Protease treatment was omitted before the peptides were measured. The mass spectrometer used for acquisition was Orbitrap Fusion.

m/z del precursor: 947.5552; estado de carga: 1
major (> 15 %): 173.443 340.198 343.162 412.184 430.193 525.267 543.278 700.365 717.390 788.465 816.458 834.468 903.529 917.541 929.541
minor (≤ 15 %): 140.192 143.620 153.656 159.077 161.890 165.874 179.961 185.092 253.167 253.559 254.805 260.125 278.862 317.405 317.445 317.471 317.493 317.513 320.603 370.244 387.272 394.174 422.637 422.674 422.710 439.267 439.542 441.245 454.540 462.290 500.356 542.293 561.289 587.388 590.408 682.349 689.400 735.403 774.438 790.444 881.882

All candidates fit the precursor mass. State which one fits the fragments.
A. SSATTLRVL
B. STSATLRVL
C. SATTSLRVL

C - SATTSLRVL.

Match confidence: confident, 99%
Ion assignments: b2 (159.077) | b3 (260.125) | b4-H2O (343.162) | y3 (387.272) | b5-H2O (430.193) | y4 (500.356) | b6-H2O (543.278) | b6 (561.289) | y5 (587.388) | a7 (689.400) | b7-NH3 (700.365) | b7 (717.390) | a8 (788.465) | b8 (816.458) | parent-H2O (929.541)